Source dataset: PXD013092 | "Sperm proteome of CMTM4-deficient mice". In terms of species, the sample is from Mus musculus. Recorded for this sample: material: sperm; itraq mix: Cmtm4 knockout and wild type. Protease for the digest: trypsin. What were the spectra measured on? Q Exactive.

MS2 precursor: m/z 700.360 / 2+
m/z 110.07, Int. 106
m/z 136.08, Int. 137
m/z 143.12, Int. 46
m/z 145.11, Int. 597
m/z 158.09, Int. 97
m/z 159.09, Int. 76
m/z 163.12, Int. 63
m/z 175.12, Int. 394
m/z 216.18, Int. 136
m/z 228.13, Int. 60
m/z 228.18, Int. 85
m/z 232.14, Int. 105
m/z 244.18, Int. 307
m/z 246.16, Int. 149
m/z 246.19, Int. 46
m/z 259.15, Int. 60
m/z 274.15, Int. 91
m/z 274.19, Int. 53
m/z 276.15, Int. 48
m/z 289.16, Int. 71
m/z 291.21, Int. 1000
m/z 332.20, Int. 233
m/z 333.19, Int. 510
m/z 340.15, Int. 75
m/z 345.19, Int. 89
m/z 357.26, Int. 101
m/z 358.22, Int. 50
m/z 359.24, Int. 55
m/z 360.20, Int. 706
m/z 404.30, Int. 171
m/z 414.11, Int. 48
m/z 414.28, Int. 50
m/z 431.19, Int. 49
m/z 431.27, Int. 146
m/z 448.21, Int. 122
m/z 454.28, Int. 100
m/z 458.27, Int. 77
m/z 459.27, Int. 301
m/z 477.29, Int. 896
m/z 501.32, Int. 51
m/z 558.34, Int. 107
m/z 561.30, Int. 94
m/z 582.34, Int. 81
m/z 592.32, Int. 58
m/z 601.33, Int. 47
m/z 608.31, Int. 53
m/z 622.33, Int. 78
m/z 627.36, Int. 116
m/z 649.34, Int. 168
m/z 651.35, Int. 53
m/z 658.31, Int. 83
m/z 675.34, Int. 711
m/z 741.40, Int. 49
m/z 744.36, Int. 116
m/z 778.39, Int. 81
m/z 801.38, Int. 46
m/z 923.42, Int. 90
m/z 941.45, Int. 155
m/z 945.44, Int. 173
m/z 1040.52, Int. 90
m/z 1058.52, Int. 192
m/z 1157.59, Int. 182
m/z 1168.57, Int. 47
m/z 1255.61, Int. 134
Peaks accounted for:
291.21  y1
477.29  y2
592.32  y3
649.34  y4
778.39  y5
941.45  y6
1040.52  y7
1168.57  y9
232.14  b1
289.16  b2
360.20  b3
459.27  b4
622.33  b5
923.42  b8
274.19  y1-17
332.20  a3
431.27  a4
228.13  internal GAV
136.08  immonium Y
159.09  immonium W
145.11  whole tag
Peptide: [iTRAQ4plex]-SGAVYEGDWK[iTRAQ4plex], probability 99%
Chemical formula: C58[13C]6H94N14[15N]2O19
Monoisotopic mass: 1398.7023 Da
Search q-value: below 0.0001
Protein: MORN repeat-containing protein 3 (Morn3, Q8C5T4)
Location: 58-67
Species: Mus musculus
Precursor neutral mass: 1398.705 Da
Stretches of unproven order: none